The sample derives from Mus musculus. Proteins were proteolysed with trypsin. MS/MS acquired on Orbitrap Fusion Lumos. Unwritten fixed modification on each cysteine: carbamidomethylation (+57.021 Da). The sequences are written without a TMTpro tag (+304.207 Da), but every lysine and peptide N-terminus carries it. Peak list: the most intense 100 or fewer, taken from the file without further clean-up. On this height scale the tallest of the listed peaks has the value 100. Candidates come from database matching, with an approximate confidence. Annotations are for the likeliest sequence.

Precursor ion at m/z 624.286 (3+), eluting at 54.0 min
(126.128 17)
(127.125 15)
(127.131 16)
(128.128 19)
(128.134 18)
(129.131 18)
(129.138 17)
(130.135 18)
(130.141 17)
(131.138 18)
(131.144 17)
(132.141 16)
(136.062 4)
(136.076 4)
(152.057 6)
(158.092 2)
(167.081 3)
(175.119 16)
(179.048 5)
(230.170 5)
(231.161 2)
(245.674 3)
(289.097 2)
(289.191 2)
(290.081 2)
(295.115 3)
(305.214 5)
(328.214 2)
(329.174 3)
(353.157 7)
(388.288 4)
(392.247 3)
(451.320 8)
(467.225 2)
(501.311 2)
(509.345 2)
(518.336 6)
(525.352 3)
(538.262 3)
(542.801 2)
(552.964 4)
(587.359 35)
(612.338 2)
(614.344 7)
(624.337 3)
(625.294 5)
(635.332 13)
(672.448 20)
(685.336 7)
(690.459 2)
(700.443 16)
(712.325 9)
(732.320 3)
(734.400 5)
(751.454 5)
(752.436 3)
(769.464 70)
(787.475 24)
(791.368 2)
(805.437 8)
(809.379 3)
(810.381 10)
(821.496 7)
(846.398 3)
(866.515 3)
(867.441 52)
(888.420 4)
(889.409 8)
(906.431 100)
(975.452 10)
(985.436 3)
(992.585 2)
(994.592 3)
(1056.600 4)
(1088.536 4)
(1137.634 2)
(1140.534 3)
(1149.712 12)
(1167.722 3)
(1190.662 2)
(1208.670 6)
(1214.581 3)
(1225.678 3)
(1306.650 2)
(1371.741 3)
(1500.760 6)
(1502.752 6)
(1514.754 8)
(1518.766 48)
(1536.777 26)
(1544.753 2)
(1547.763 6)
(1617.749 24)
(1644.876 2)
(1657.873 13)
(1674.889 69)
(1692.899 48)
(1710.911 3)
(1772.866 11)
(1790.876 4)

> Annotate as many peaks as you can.
y1 (175.119), y3 (467.225), y4 (538.262), y6 (712.325), y7 (809.379), y8 (906.431), b1++ (231.161), b2 (518.336), b3 (685.336), y1-NH3 (158.092), y7-H2O (791.368), y8-H2O (888.420), y8-NH3 (889.409), y9-H3PO4 (975.452), y10-H3PO4 (1088.536), b2-NH3 (501.311), b3-H3PO4 (587.359), b4-H3PO4 (700.443), b5-H3PO4 (867.441), b10-H3PO4 (1306.650), Imm-Y (136.076), cleaved tag (305.214), tag reporter (126.128), tag reporter (127.125), tag reporter (127.131), tag reporter (128.128), tag reporter (128.134), tag reporter (129.131), tag reporter (129.138), tag reporter (130.135), tag reporter (130.141), tag reporter (131.138), tag reporter (131.144), tag reporter (132.141)

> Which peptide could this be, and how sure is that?
1. RGS[+79.9663]LS[+79.9663]PPSSAYER (0.99)